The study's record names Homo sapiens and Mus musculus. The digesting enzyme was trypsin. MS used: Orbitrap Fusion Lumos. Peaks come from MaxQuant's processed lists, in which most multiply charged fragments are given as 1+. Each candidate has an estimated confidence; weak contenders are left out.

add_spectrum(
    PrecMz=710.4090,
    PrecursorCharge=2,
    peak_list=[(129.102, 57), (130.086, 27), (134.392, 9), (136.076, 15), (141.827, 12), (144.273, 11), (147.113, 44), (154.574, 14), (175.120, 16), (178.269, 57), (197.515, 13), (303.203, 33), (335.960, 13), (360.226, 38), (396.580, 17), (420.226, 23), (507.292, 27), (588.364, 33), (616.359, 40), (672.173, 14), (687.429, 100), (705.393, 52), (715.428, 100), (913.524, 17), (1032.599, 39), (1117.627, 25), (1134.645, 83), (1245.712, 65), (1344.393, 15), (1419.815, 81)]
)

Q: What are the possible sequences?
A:
  RFVNVVPTFGK(fo)K | 0.90

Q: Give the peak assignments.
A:
y1 +K 147.11
y2 +K(fo) 303.20
y3 +G 360.23
y4 +F 507.29
y6 +PT 705.39
b5 616.36
b6 +V 715.43
b8 +PT 913.52
b10 +FG 1117.63
y1-18 129.10
y1-17 130.09
y11-18 1245.71
a5 588.36
a6 687.43
precursor 1419.82